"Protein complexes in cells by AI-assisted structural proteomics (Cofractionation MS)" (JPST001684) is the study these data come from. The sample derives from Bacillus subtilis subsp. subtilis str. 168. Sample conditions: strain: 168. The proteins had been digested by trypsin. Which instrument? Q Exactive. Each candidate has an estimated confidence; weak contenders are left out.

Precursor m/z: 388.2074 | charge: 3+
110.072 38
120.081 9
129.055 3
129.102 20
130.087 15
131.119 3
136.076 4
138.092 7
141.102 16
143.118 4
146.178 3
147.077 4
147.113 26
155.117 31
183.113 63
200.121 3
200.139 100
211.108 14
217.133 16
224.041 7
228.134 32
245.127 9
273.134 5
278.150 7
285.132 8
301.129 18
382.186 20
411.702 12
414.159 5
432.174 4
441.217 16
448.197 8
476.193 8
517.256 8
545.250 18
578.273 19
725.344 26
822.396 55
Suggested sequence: LNIPFHYMK
Probability: 99%
Other candidates: none in contention
Modifications: none
Formula: C56H83N13O12S
Monoisotopic mass: 1161.6005 Da
Precursor mass error: -0.1 ppm
Bond coverage: 7 of 8
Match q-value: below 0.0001
Precursor neutral mass: 1161.600 Da
Fragment ions: 200.139: a2, 822.396: y6, 110.072: immonium H, 228.134: b2, 725.344: y5, 147.113: y1, 382.186: int(PFH), 129.102: y1-H2O, 578.273: y4, 545.250: int(PFHY), 301.129: int(HY), 441.217: y3, 217.133: int(PF-CO), 130.087: y1-NH3, 211.108: b2-NH3, 411.702: y6++, 245.127: int(PF), 120.081: immonium F, 448.197: int(FHY), 285.132: int(FH), 278.150: y2, 273.134: int(HY-CO), 136.076: immonium Y